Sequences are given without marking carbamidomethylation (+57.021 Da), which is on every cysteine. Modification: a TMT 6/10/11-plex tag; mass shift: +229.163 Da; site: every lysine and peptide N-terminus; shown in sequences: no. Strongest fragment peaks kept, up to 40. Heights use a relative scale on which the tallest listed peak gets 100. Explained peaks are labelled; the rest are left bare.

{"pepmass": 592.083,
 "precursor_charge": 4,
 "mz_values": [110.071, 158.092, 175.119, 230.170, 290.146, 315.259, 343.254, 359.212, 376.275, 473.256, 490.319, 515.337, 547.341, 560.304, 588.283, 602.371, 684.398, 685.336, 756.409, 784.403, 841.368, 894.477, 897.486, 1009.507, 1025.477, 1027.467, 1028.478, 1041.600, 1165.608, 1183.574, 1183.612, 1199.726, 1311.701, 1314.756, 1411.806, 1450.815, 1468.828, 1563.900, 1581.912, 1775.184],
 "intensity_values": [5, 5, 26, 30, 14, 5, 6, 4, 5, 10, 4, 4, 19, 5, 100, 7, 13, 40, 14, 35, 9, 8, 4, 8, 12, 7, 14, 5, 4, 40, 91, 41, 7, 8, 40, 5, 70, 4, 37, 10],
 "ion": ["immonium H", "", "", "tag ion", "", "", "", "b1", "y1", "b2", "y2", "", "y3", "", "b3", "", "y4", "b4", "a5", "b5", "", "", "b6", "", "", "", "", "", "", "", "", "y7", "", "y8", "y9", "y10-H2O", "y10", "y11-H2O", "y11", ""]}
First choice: ENDPVLGPDGKTHGNK
Probability: 99%
Other candidates: none
Share of listed intensity explained: 63%
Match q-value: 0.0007
Protein: Serine protease inhibitor Kazal-type 5 (SPINK5, Q9NQ38)
Protein positions: 178-193
Species: Homo sapiens
Measured neutral mass: 2364.303 Da
Residues whose order the peaks leave open: G10-T12

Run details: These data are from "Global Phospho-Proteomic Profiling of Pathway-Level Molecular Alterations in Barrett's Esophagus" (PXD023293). Derived from Homo sapiens. Sample conditions: material: esophageal biopsy; multiplexed: Barrett's esophagus, paired adjacent normal and non-Barrett's control biopsies. Protein digestion was performed with trypsin. Instrument used: Q Exactive HF-X. The peak lists were processed by MaxQuant, which moves fragments of known charge to their 1+ m/z.